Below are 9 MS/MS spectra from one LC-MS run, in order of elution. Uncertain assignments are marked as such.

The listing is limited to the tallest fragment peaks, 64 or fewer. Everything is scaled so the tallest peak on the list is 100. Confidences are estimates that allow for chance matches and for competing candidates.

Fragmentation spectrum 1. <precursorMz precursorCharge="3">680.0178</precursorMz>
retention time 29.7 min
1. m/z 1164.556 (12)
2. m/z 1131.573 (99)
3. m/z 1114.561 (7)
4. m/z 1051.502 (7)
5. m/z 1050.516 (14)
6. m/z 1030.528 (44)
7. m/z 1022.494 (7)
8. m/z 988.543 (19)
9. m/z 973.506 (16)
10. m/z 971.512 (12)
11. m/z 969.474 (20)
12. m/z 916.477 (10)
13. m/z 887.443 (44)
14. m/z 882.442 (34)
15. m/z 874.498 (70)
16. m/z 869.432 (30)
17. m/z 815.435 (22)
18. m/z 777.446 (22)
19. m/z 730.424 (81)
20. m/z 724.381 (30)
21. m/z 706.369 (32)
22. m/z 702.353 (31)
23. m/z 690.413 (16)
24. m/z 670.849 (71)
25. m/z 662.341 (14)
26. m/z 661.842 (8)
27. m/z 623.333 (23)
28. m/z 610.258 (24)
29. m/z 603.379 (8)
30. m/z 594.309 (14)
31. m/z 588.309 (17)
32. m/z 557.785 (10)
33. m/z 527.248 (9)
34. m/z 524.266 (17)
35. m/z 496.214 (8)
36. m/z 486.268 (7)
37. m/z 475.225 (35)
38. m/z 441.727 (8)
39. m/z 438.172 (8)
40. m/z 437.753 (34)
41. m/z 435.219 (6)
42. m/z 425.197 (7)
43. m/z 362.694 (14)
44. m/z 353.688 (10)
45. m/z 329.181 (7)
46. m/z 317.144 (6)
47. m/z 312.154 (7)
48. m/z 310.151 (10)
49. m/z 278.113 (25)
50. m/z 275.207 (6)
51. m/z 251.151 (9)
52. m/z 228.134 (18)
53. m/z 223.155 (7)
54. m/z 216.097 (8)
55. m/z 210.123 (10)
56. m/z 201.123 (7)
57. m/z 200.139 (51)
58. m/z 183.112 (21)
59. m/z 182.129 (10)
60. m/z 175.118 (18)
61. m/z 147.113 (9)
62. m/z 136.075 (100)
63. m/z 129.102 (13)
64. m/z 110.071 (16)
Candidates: none found
Precursor neutral mass: 2037.032 Da

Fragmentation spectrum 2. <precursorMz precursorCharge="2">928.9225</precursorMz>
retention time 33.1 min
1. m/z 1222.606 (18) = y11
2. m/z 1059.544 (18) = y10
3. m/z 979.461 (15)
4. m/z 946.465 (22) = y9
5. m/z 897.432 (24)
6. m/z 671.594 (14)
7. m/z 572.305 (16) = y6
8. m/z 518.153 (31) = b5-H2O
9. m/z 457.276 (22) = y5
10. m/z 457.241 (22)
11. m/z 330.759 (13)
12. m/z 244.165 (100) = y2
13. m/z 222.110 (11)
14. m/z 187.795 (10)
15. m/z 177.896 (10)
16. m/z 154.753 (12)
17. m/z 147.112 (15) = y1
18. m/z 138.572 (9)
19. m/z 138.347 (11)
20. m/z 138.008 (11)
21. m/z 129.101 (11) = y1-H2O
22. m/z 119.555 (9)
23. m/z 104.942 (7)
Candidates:
* EGSM[Oxidation]DVYLMDKN[Deamidated]GGVPK | 0.90
Formula: C78H125N19O29S2
Intensity explained: 59%
Precursor neutral mass: 1855.830 Da

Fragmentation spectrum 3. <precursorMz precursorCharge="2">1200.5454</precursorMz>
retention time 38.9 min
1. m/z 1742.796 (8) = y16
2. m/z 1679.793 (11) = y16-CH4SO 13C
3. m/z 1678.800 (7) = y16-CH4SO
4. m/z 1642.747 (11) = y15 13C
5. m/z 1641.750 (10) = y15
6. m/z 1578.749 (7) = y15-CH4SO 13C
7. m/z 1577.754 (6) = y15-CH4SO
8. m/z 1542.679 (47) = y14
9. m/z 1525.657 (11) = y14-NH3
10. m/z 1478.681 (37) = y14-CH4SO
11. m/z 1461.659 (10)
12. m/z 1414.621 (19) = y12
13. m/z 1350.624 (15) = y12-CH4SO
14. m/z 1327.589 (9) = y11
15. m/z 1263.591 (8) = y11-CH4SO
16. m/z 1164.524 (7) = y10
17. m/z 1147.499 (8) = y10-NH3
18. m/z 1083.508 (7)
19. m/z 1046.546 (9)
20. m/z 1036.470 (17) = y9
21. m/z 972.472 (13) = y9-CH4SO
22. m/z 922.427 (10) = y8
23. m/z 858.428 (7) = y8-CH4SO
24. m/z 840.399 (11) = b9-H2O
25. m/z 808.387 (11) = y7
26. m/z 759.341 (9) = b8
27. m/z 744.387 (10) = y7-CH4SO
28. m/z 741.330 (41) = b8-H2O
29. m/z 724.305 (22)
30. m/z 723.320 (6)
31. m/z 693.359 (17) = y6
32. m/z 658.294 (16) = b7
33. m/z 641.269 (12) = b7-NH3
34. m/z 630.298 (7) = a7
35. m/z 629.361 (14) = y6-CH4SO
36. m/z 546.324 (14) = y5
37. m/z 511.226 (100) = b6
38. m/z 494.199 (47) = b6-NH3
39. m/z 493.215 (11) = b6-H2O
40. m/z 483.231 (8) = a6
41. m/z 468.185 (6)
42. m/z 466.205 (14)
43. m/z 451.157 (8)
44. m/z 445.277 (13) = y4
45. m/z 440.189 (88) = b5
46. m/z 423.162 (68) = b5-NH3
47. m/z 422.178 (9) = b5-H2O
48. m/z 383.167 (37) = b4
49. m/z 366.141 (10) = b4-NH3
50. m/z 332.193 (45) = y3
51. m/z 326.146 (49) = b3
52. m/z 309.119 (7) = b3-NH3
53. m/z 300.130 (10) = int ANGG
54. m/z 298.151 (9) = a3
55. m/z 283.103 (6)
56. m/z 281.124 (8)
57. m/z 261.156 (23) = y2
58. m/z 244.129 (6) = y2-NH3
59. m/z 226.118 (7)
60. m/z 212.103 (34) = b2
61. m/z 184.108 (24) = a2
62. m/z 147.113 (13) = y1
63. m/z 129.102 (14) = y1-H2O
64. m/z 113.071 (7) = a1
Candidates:
* [Delta:H(2)C(2)]-NANGGAFTVGASYQNNDM[Oxidation]TIANK | 0.65
* anything else | 0.35
Precursor neutral mass: 2399.076 Da

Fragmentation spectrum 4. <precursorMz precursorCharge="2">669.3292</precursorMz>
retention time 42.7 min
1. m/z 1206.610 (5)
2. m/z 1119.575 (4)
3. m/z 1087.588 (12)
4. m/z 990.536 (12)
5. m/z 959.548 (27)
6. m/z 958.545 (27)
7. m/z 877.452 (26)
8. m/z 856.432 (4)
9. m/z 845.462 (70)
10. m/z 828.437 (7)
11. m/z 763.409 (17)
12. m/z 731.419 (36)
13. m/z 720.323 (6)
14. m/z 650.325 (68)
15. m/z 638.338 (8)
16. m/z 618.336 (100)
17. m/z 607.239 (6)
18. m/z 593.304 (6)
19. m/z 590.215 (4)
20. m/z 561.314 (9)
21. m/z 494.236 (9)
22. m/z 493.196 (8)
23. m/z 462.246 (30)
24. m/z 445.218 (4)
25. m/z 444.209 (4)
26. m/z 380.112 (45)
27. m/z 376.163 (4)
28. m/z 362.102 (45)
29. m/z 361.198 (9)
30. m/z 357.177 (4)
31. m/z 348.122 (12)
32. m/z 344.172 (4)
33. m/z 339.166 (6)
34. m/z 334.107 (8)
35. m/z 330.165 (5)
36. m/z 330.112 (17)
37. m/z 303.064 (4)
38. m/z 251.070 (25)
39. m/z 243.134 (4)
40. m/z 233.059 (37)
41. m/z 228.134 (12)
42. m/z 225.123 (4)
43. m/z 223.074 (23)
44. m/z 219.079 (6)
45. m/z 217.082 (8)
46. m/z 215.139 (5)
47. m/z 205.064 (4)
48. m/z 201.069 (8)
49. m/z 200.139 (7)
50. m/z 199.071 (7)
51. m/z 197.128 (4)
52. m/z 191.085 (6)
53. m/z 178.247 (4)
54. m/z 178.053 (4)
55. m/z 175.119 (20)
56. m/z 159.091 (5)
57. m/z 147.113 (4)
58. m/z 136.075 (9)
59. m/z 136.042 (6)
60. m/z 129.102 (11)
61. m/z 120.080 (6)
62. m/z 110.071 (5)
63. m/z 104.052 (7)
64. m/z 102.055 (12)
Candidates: unassigned
Precursor neutral mass: 1336.644 Da

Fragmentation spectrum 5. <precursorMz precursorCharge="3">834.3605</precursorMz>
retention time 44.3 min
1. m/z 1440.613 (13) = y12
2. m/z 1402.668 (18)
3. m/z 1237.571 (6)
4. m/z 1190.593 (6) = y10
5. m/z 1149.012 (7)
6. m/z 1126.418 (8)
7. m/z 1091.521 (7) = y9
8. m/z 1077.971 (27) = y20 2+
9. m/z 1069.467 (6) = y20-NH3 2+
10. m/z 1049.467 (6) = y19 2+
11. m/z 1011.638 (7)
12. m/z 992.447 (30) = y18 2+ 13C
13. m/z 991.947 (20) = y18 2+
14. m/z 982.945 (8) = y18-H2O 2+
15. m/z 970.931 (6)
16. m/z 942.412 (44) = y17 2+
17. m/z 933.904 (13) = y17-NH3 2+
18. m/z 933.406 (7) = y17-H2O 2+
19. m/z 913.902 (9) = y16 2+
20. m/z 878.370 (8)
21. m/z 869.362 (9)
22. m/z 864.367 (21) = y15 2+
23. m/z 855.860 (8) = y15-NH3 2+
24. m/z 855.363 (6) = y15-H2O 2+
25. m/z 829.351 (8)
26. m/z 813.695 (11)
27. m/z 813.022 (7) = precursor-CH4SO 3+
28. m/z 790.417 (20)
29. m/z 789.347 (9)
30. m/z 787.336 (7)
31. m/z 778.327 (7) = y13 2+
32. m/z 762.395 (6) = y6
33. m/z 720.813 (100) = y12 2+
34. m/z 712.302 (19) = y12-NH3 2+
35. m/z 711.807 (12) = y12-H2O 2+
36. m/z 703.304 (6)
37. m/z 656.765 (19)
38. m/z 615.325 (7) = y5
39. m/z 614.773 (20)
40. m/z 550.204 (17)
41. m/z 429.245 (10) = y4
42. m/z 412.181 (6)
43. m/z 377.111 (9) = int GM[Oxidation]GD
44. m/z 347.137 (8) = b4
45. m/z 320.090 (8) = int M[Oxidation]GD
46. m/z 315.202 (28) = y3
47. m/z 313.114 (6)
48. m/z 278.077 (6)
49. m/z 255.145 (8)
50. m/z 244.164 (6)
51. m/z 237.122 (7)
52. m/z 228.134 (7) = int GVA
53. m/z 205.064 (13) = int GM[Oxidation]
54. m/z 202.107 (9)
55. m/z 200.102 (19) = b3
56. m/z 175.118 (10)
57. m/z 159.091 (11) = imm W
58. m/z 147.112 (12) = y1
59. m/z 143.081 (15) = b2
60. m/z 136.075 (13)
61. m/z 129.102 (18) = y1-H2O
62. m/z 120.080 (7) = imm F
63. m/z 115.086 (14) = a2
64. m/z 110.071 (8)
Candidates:
* AAGM[Oxidation]GDVGVATDPDVNSQFWNPAK + a calcium ion in place of two protons (+37.947 Da) (site open) | 0.90
Precursor neutral mass: 2500.060 Da

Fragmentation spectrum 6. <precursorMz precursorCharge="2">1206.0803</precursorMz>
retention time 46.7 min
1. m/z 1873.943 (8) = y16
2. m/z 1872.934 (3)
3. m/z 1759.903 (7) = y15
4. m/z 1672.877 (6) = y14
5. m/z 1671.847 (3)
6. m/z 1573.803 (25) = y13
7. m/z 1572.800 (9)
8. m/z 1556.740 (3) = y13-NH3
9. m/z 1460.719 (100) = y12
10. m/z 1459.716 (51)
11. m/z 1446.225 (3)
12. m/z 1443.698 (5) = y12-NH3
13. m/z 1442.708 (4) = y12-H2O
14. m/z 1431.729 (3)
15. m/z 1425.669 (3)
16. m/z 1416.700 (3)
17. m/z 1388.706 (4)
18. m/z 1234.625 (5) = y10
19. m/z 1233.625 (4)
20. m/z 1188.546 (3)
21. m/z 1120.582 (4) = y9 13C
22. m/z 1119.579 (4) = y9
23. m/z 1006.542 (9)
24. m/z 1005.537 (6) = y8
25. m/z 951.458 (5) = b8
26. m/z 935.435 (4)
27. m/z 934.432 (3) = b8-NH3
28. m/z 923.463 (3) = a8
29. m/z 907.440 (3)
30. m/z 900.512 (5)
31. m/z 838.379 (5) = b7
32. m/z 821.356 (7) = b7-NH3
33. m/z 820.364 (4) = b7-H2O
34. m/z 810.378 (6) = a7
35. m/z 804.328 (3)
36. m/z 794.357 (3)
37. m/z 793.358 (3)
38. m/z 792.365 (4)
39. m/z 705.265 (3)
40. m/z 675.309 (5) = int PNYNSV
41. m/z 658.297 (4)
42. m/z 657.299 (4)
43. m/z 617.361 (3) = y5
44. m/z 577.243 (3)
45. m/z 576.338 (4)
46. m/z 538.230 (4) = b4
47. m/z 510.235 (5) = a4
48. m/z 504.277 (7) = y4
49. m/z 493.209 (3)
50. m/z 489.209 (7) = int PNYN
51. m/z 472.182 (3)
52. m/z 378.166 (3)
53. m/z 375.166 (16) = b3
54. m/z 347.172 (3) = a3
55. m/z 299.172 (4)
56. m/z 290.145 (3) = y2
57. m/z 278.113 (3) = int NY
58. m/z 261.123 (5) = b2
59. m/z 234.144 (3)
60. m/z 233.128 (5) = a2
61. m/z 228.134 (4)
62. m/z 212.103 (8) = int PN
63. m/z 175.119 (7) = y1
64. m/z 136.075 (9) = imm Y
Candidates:
* YPNYNSVIPEN[Deamidated]NPYQITIDR | 0.80
* YPNYNSVIPENN[Deamidated]PYQITIDR | 0.10
Positional isomers that this scan does not fully resolve.
Protein's organism: Prevotella intermedia
Precursor neutral mass: 2410.146 Da

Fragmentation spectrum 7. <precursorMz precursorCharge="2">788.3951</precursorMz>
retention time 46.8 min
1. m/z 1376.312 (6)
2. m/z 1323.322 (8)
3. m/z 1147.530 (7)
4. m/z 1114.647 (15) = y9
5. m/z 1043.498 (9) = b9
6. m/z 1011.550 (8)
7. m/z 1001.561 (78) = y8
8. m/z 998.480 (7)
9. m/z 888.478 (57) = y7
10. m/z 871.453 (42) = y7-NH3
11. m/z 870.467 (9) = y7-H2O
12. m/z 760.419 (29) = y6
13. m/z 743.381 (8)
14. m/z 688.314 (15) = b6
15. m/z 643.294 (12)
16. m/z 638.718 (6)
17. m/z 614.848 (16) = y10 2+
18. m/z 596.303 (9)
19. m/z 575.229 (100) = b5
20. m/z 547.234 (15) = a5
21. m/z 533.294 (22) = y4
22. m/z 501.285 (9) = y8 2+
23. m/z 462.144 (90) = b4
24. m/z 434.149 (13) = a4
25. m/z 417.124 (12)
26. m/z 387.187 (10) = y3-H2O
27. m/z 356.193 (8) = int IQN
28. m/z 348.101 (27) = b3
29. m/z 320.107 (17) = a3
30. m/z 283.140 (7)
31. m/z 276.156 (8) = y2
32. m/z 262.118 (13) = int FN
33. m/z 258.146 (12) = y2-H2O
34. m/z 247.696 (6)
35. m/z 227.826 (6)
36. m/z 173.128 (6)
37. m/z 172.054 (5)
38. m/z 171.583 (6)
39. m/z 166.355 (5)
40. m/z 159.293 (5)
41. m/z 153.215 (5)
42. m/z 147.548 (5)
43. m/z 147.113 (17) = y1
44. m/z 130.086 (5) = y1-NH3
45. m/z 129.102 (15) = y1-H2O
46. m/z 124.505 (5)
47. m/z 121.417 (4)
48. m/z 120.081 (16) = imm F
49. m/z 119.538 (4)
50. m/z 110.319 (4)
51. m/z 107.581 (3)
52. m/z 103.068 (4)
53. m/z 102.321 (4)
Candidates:
* C[Pyro-carbamidomethyl]GFNLIQNIKEEK | 0.70
* anything else | 0.30
Precursor neutral mass: 1574.776 Da

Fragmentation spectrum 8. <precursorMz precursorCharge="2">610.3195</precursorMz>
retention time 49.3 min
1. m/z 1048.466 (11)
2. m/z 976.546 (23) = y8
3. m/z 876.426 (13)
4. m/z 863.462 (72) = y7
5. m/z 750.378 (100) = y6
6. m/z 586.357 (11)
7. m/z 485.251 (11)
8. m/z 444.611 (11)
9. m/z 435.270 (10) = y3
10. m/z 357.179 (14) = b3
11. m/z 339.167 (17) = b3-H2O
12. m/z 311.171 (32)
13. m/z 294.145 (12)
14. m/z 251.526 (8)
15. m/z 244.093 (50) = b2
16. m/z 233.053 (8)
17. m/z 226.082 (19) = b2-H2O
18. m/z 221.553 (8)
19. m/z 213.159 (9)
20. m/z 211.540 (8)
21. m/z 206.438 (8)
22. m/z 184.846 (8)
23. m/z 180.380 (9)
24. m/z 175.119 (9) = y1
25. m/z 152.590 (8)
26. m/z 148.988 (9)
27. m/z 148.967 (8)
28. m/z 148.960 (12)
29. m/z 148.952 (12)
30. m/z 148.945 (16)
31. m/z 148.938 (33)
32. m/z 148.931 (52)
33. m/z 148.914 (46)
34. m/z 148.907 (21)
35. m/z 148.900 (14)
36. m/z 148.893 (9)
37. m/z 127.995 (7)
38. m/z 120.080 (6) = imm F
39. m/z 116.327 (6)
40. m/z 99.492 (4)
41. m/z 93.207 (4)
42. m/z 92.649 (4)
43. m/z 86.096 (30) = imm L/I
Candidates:
* ENILGE[Methyl]DFLR | 0.70
* ENILGED[Methyl]FLR | 0.20
Positional isomers that this scan does not fully resolve.
Protein's organism: Prevotella intermedia
Precursor neutral mass: 1218.624 Da

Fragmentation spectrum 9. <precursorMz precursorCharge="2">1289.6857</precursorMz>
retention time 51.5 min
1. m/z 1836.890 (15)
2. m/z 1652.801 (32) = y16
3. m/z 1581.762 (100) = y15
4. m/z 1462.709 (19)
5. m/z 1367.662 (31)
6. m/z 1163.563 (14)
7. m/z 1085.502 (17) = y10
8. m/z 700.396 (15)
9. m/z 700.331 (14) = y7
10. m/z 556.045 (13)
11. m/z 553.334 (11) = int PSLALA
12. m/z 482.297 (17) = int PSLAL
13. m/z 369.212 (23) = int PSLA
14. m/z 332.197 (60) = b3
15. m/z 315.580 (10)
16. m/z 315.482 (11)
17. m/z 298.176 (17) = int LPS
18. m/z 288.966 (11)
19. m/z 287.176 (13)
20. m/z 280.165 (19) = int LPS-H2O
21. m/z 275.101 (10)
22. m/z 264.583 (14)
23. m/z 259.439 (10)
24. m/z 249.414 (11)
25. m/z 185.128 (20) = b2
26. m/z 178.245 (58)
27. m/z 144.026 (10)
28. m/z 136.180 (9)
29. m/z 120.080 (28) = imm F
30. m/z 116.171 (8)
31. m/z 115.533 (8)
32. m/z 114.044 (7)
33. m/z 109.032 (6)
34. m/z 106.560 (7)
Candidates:
* LAFLPSLALAPQGTITHFGSHVEAT | 0.90
Formula: C119H184N30O34
Intensity explained: 53%
Precursor neutral mass: 2577.357 Da
Peptide ends: one end was not made by the enzyme

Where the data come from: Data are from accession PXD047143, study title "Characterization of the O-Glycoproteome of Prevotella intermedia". Sample: Prevotella intermedia ATCC 25611 = DSM 20706. Sample details: strain: ATCC 25611. Digest: trypsin. Instrument | Orbitrap Fusion Lumos.